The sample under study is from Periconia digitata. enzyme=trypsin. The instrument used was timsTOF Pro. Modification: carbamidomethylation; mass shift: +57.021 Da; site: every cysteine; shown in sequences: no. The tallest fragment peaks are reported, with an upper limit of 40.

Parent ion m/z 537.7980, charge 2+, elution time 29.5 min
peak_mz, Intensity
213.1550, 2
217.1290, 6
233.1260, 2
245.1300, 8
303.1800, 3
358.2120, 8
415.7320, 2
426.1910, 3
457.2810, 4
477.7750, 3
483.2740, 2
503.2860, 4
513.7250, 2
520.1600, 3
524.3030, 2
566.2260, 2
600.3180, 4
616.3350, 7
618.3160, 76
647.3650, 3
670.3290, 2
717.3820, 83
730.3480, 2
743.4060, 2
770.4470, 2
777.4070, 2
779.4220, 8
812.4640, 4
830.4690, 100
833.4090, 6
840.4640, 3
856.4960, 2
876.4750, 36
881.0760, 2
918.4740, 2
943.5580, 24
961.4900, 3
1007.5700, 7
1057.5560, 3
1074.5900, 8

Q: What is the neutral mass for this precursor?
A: With 1.00728 as the proton mass, (m/z − 1.00728) × 2 = 1073.581 Da.

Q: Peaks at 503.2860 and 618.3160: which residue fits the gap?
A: The separation is 115.0300, consistent with aspartate (D) at residue mass 115.0269.

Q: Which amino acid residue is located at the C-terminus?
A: Arginine [R].

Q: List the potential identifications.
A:
  MLLVDTVAGR [confident]

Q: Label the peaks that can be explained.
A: 245.13 b2, 303.18 y3, 358.21 b3, 415.73 y8^2+, 457.28 b4, 503.29 y5, 618.32 y6, 717.38 y7, 812.46 y8-H2O, 830.47 y8, 943.56 y9, 1074.59 precursor

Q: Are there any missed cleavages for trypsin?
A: It has none.